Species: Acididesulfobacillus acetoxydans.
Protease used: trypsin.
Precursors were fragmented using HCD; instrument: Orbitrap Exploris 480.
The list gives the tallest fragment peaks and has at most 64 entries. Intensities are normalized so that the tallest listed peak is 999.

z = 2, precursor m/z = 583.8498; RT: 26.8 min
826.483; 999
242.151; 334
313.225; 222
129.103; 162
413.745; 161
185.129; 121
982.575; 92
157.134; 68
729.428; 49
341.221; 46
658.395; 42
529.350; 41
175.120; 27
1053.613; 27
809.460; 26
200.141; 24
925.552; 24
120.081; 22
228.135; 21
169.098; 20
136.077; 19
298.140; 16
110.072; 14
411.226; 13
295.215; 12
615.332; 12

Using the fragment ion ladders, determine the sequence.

Since the precursor at m/z 583.8498 has charge 2+, its neutral mass is 1165.685 Da.

The y ions, taken from the C-terminus, build up from water plus a proton (19.018):
y1 175.120: +156.102 = R
y 529.350: +354.230 = a gap, not read here
y 658.395: +129.045 = E
y 729.428: +71.033 = A
y 826.483: +97.055 = P
y 925.552: +99.069 = V
y 982.575: +57.023 = G
y 1053.613: +71.038 = A
Beyond the last y ion, up to the whole peptide (MH+): 113.08 = L/I

From the N-terminus, the b series, with one proton (1.007) as its origin:
b2 185.129: +184.122 = possibly A + L/I (order not shown)
b3 242.151: +57.022 = G
b4 341.221: +99.070 = V

Putting the steps together: LAGVPAE(354.230 Da)R. This is not a full sequence. Read L as L or I.

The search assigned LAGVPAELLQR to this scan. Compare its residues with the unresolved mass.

354.230: LLQ, 354.227 by calculation
Its calculated mass is 1165.682 Da, and the precursor gives 1165.685.

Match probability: 99%
Labelled peaks:
175.120,y1+
529.350,y4+
658.395,y5+
729.428,y6+
826.483,y7+
413.745,y7++
925.552,y8+
982.575,y9+
1053.613,y10+
185.129,b2+
242.151,b3+
341.221,b4+
809.460,y7-NH3+
157.134,a2+
313.225,a4+
169.098,int PA
228.135,int AGV
298.140,int PAE
411.226,int PAEL